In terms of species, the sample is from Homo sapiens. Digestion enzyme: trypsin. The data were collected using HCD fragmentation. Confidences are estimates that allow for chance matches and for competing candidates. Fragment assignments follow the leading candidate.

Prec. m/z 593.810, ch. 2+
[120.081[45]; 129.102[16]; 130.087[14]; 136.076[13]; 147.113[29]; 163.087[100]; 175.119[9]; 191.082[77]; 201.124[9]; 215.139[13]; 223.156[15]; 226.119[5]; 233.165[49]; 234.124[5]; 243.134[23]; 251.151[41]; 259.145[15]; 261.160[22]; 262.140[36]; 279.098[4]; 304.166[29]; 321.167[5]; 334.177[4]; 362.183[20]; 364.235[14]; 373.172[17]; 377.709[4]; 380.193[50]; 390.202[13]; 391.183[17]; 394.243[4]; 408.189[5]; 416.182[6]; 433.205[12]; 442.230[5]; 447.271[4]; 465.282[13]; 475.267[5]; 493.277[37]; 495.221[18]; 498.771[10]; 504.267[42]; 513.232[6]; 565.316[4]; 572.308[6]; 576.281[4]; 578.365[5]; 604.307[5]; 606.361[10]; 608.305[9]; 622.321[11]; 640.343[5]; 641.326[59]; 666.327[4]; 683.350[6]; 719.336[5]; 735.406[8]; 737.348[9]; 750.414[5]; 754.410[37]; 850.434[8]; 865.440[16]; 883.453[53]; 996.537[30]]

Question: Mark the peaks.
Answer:
147.113	y1 +K
262.140	y2 +D
391.183	y3 +E
504.267	y4 +L
641.326	y5 +H
321.167	y5^2
754.410	y6 +L
377.709	y6^2
883.453	y7 +E
442.230	y7^2
996.537	y8 +L
498.771	y8^2
191.082	b1 +(carb)-F
304.166	b2 +L
433.205	b3 +E
683.350	b5 +LH
129.102	y1-H2O
130.087	y1-NH3
373.172	y3-H2O
865.440	y7-H2O
163.087	a1
215.139	int LE-CO
223.156	int LH-CO
243.134	int LE
251.151	int LH
362.183	int ELH-H2O
364.235	int LHL
380.193	int ELH
493.277	int LELH
495.221	int HLED
120.081	imm F

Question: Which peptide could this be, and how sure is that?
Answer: (carb)-FLELHLEDK
ID confidence: firm, 99%

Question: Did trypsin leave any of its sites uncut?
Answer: No site was missed.

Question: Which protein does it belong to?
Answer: Diphthine--ammonia ligase (DPH6, Q7L8W6), residues 242 to 250.